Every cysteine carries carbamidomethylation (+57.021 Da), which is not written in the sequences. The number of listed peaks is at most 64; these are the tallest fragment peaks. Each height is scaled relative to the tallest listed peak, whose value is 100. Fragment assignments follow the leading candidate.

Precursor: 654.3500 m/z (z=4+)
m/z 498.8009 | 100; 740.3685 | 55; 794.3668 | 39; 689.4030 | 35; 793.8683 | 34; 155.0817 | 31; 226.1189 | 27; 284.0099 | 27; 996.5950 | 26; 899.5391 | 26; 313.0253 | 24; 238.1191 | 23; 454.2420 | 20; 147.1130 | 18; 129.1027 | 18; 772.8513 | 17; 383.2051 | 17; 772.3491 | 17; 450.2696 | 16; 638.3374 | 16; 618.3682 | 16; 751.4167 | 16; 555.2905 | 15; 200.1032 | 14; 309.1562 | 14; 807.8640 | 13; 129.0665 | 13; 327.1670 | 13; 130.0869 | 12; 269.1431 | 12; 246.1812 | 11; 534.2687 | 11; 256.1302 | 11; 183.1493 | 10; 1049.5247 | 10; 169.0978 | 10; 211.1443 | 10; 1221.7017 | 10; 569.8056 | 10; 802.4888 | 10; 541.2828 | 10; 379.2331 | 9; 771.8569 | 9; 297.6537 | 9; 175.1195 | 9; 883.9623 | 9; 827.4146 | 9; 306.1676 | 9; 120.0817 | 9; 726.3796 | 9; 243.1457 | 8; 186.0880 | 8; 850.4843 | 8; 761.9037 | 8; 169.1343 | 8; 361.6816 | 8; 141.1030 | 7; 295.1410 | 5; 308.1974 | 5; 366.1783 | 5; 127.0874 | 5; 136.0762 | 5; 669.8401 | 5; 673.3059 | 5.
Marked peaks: 147.11 is y1 +K, 246.18 is y2 +V, 618.37 is y6, 689.40 is y7 +A, 802.49 is y8 +L, 899.54 is y9 +P, 450.27 is y9++, 996.60 is y10 +P, 498.80 is y10++, 1221.70 is y13 +PGA, 129.10 is y1-H2O, 130.09 is y1-NH3, 295.14 is b4-H2O, 366.18 is b5-H2O, 226.12 is internal-PAG, 238.12 is internal-PGT-H2O, 256.13 is internal-PGT, 308.20 is internal-PPL, 327.17 is internal-PGTA, 379.23 is internal-APPL, 541.28 is internal-PLAGMA
Shortlist:
* (ac)-GAAAAATGQPGTAPAGTPGAPPLAGMAIVK (prob. 0.90)
PTMs: acetylation on the N-terminus; Elemental formula: C114H188N32O36S; Theoretical neutral mass: 2613.3585 Da; Intensity explained: 40%; From protein: Transcription intermediary factor 1-beta (TRIM28, Q13263); Protein positions: 525-554; Measured neutral mass: 2613.371 Da; Order taken from the database: G1-T17, P18-A20, G25-I28

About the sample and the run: Species of origin: Homo sapiens. The protease used was trypsin. Fragmentation used: HCD.